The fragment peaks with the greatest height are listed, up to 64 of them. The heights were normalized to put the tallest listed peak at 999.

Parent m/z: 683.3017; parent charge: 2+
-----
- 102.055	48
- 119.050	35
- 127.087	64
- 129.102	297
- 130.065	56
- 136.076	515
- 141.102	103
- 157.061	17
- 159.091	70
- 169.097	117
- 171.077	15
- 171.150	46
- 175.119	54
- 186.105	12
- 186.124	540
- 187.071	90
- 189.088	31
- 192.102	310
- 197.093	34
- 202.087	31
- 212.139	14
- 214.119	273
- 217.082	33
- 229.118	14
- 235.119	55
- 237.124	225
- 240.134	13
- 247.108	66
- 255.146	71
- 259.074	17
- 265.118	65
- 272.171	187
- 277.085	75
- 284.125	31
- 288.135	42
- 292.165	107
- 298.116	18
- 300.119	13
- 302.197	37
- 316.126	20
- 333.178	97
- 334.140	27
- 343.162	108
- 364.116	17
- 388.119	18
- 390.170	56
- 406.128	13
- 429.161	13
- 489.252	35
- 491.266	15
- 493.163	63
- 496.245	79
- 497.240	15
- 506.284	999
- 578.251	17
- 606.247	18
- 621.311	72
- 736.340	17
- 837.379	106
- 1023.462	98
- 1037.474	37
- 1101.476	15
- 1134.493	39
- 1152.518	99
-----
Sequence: YTSEM[Oxidation]EIYKEG, probability 90%
Precursor mass error: +6.0 ppm
Bond coverage: 3 of 10
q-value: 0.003
Source protein: HMG box domain-containing protein (PTTT1_LOCUS4182, A0A8J9TDQ7)
Position in protein: 119-129
Neutral mass: 1364.589 Da
Order not fixed by the main ion series: Y1-T2, S3-I7, K9-G11
Annotated peaks: Imm-E = 102.06 | Imm-Y = 136.08 | y_2-H2O+ = 187.07 | a_2+ = 237.12 | b_2-H2O+ = 247.11 | b_2+ = 265.12 | y_3+ = 333.18 | b_3-H2O+ = 334.14 | y_4+ = 496.25 | y_9-CH4SO+ = 1037.47 | y_9+ = 1101.48

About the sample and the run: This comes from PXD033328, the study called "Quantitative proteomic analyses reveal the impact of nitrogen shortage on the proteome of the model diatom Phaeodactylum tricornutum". The analysed material came from Phaeodactylum tricornutum. Sample details: strain: Pt1 CCMP2561; material: cells; time: 7 days. The peptides come from proteins digested with trypsin. Instrument and fragmentation method: Q Exactive HF, HCD.